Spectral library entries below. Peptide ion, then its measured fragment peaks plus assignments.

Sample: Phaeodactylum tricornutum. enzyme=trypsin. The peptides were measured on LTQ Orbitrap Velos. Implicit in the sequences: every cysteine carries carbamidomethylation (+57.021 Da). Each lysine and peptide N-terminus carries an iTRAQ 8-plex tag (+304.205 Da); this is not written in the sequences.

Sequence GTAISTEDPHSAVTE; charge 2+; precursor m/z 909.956
[110.071,398] <Imm-H>
[143.100,42]
[145.109,66]
[147.109,44]
[157.097,145]
[158.081,130]
[159.104,104]
[160.088,55]
[161.110,232]
[162.094,144]
[163.098,197]
[166.061,139]
[201.184,137]
[203.184,59]
[207.124,300] <int PH-CO>
[219.194,86]
[221.194,56]
[225.099,108] <int HS>
[235.119,860] <int PH>
[249.108,108] <y2>
[260.150,47]
[296.136,65] <int HSA>
[304.140,108] <int PHS-H2O>
[305.211,55] <cleaved tag>
[306.119,88]
[322.151,180] <int PHS>
[324.131,103]
[346.124,58] <int TED>
[362.232,225] <b1>
[365.193,49]
[375.177,190]
[393.188,204] <int PHSA>
[395.204,71] <int HSAV>
[419.252,47]
[433.156,82] <int STED>
[435.284,55] <a2>
[445.267,74] <b2-H2O>
[463.279,195] <b2>
[464.259,76]
[474.246,46]
[492.256,179] <int PHSAV>
[506.321,98] <a3>
[516.304,66] <b3-H2O>
[534.315,463] <b3>
[619.403,100] <a4>
[634.330,43]
[643.341,101]
[647.399,423] <b4>
[657.334,177] <b10++>
[686.853,72]
[691.843,183] <b11-H2O++>
[700.848,103] <b11++>
[716.423,67] <b5-H2O>
[722.352,46]
[727.369,55] <b12-H2O++>
[734.430,150] <b5>
[740.360,134] <y7>
[817.473,61] <b6-H2O>
[835.477,57] <b6>
[964.522,119] <b7>
[1061.541,105] <b8-H2O>
[1078.565,57]
[1079.548,999] <b8>
[1176.603,77] <b9>
Match confidence: high, 99%